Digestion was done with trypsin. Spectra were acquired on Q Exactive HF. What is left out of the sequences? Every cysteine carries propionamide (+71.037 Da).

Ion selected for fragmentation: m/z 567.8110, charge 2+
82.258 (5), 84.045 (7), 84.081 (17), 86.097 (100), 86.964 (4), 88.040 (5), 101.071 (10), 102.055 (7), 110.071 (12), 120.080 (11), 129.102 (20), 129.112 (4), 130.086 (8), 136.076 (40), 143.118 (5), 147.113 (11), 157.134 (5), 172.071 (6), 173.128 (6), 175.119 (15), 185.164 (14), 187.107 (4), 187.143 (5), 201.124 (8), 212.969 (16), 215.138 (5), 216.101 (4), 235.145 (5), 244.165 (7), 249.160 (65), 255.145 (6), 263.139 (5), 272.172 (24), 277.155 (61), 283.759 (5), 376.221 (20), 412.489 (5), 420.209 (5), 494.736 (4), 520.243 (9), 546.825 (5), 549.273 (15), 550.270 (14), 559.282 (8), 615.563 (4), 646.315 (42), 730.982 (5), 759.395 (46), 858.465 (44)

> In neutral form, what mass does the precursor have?
1133.607 Da, where the mass equals 2 times (m/z − 1.00728).

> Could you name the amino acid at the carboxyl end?
Arginine, written R.

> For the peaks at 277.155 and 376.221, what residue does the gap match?
Spacing 99.066 -> valine (V), residue mass 99.068.

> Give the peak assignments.
y1 +R (175.119), y2 +P (272.172), y5 +SAE (559.282), y6 +S (646.315), y7 +I (759.395), y8 +V (858.465), b2 +IY (277.155), b3 +V (376.221), y2-NH3 (255.145), a2 (249.160), internal IS-CO (173.128), internal IS (201.124), internal YV-CO (235.145), internal YV (263.139), imm. E-H2O (84.045), imm. L/I (86.097), imm. E (102.055), imm. R (129.112), imm. Y (136.076)

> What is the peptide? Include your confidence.
IYVISSAEPR (very high, 99%)

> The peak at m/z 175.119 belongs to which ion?
The identity of the m/z 175.119 peak is y1: the last residue (R), charge 1+.

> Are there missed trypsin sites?
No, none.

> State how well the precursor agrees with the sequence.
The theoretical m/z is 567.8113, which gives an error of -0.6 ppm.